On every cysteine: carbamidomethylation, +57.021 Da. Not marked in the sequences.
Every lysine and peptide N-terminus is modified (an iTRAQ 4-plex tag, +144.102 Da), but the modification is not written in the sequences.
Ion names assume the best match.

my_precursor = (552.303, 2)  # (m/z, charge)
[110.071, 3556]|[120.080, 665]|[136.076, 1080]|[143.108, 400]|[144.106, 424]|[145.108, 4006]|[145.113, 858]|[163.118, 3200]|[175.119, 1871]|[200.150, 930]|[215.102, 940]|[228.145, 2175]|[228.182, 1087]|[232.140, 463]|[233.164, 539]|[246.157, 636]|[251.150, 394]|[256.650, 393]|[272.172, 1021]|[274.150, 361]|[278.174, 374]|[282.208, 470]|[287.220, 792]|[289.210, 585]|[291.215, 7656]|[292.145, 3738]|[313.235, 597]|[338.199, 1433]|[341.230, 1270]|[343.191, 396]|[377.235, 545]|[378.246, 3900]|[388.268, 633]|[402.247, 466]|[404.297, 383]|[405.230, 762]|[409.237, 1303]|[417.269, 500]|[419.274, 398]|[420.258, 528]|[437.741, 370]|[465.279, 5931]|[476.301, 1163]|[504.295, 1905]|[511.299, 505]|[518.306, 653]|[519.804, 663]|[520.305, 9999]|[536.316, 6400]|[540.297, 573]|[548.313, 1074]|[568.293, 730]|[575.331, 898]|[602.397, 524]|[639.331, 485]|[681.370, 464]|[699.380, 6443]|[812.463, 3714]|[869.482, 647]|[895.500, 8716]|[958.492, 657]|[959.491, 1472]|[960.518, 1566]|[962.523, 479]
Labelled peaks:
* 136.076 = immonium Y
* 145.108 = intact tag
* 291.215 = y1
* 292.145 = b1
* 341.230 = b2-CH4SO
* 377.235 = a2
* 378.246 = y2
* 405.230 = b2
* 465.279 = y3
* 504.295 = b3-CH4SO
* 518.306 = y4-H2O
* 520.305 = precursor-CH4SO++
* 536.316 = y4
* 540.297 = a3
* 568.293 = b3
* 575.331 = b4-CH4SO
* 639.331 = b4
* 681.370 = y5-H2O
* 699.380 = y5
* 812.463 = y6
Hits:
- M(ox)IYASSK (99%)
Modifications: oxidation on M1
Calculated monoisotopic mass: 1102.5936 Da
Matched intensity: 57%
Observed mass: 1102.591 Da

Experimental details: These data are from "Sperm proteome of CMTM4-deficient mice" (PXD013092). organism=Mus musculus. Experimental condition: material: sperm; itraq mix: Cmtm4 knockout and wild type. Proteins were digested with trypsin. Instrument: Q Exactive.